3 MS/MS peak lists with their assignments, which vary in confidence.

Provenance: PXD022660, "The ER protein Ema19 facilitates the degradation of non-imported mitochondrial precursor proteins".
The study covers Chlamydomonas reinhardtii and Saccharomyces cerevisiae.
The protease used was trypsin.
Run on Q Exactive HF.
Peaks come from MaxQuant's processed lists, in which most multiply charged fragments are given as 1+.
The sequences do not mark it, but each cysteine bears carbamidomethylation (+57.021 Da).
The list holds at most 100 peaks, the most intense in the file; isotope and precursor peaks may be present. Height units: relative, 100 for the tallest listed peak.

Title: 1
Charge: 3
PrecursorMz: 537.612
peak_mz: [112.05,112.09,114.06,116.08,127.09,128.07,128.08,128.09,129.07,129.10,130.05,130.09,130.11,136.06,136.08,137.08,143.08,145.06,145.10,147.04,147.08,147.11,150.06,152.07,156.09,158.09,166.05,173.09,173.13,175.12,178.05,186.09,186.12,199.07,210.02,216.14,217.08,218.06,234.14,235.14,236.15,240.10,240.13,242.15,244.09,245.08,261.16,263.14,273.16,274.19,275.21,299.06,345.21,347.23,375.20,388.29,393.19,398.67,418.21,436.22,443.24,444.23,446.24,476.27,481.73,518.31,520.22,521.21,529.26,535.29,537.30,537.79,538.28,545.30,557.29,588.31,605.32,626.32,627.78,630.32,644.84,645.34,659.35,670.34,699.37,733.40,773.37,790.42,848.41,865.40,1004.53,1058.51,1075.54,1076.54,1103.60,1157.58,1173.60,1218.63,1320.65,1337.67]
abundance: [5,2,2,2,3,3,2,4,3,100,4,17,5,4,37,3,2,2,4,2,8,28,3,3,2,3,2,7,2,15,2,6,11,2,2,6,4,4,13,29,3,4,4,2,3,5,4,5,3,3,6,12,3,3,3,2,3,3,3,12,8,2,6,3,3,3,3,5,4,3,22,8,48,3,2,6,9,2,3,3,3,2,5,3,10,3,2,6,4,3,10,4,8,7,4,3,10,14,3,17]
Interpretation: SGKYVGNNGKEEISK selected as M+1
Conf.: 99%
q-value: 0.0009
Order not fixed by the main ion series: S1-G2, G6-N8
Fragment annotation:
- 147.11: y1
- 234.14: y2
- 347.23: y3
- 476.27: y4
- 605.32: y5
- 733.40: y6
- 790.42: y7
- 1075.54: y10
- 1337.67: y12
- 145.06: b2
- 273.16: b3
- 436.22: b4
- 535.29: b5
- 129.10: y1-H2O
- 130.09: y1-NH3
- 216.14: y2-H2O
- 444.23: y8-NH3 2+
- 1058.51: y10-NH3
- 529.26: y10-H2O 2+
- 1157.58: y11-NH3
- 1320.65: y12-NH3
- 418.21: b4-H2O
- 136.08: immonium Y
- 130.11: y1-H2O isotope
- 137.08: immonium Y isotope
- 1076.54: y10 isotope

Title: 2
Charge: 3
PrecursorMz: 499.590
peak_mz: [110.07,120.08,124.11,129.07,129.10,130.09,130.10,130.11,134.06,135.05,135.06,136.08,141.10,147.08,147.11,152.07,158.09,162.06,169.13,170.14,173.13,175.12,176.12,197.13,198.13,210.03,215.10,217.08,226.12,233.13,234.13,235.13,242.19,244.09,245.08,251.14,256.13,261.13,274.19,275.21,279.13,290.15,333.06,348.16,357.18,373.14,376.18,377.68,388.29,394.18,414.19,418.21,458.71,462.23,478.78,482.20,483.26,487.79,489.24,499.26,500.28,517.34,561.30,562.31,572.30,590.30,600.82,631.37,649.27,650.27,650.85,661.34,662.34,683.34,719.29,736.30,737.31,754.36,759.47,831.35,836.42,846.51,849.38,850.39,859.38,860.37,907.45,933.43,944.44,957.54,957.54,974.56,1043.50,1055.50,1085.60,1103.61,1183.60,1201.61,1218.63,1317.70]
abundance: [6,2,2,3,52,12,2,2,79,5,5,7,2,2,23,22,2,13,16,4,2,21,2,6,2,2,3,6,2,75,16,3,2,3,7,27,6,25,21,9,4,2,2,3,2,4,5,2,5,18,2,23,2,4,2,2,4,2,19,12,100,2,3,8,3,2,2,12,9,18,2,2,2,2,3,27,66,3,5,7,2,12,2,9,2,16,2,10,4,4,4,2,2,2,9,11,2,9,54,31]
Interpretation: HQQPVASSTVNSNK
Conf.: 70%
Also possible: anything else (confidence 30%)
Fragment annotation:
- 147.11: y1
- 462.23: y4
- 561.30: y5
- 662.34: y6
- 836.42: y8
- 907.45: y9
- 394.18: b3
- 590.30: b5
- 661.34: b6
- 418.21: b8 2+
- 129.10: y1-H2O
- 130.09: y1-NH3
- 376.18: b3-H2O
- 572.30: b5-H2O
- 562.31: a5
- 110.07: immonium H
- 130.11: y1-H2O isotope

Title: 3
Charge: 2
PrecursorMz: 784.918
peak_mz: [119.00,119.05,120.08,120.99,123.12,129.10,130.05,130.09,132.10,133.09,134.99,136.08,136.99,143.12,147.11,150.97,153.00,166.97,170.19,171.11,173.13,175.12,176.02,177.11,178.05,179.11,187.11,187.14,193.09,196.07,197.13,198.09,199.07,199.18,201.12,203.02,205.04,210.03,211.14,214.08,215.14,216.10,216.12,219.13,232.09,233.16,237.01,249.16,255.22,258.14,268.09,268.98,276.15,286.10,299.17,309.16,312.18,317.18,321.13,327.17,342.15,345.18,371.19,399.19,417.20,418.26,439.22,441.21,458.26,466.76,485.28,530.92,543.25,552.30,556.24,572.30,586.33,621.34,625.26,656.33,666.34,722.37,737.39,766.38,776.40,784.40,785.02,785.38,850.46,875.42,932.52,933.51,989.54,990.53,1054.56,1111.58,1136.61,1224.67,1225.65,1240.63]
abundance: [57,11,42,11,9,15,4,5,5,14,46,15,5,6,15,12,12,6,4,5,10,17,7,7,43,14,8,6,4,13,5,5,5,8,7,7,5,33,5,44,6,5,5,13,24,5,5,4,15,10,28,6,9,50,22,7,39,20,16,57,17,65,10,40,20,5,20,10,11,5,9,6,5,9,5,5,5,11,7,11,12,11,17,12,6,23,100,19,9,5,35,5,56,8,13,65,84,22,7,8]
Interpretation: (carb)-STIIGGFLANLYEK
Conf.: 90%
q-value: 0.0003
Order not fixed by the main ion series: S1-T2
Fragment annotation:
- 147.11: y1
- 276.15: y2
- 439.22: y3
- 552.30: y4
- 666.34: y5
- 737.39: y6
- 850.46: y7
- 1054.56: y9
- 1111.58: y10
- 1224.67: y11
- 232.09: b2
- 345.18: b3
- 458.26: b4
- 572.30: b6
- 129.10: y1-H2O
- 130.09: y1-NH3
- 258.14: y2-H2O
- 214.08: b2-H2O
- 327.17: b3-H2O
- 317.18: a3
- 776.40: precursor-NH3 2+
- 299.17: internal-LAN
- 120.08: immonium F
- 136.08: immonium Y